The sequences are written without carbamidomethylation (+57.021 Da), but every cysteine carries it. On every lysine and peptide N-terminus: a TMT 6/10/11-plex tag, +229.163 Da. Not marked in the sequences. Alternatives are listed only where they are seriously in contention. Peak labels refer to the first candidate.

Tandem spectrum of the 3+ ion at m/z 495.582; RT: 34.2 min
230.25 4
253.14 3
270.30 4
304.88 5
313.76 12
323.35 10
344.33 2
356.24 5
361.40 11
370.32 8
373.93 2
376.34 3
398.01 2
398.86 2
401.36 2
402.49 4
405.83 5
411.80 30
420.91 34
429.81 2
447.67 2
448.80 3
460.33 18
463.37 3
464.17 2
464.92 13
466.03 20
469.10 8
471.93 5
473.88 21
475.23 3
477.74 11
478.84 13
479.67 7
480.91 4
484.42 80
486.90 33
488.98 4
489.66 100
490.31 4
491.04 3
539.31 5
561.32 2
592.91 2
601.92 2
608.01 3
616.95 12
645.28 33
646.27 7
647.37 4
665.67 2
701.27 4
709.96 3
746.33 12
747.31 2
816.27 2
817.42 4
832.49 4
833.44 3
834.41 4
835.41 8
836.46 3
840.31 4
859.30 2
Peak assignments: 253.14 (y2) | 313.76 (b4 2+) | 323.35 (y6 2+) | 370.32 (b5 2+) | 411.80 (b10 3+ or b6-H2O 2+) | 420.91 (b6 2+) | 460.33 (b7-H2O 2+) | 464.92 (y9-H2O 2+) | 466.03 (b11 3+) | 473.88 (y9 2+) | 489.66 (p-H2O 3+) | 539.31 (b3) | 616.95 (b10 2+) | 645.28 (y6) | 646.27 (y6 isotope) | 746.33 (y7) | 747.31 (y7 isotope) | 840.31 (b6) | 859.30 (y8)
Candidate: GDHSLTPGTHYA 99%
Formula: C62[13C]4H98N17[15N]O21; Calculated monoisotopic mass: 1483.7258 Da; Share of listed intensity explained: 54%; Cleavages seen: 6 of 11; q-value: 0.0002; Protein match: Calcium release-activated calcium channel protein 1 (Orai1, Q8BWG9); Protein positions: 293-304; Residues whose order the peaks leave open: G1-H3, P7-H10

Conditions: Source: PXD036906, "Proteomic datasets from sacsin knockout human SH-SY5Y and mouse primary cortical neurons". organism=Mus musculus. Digested with trypsin. The technique used to fragment the peptides was CID. The fragment scans are low resolution (about ±0.5 m/z).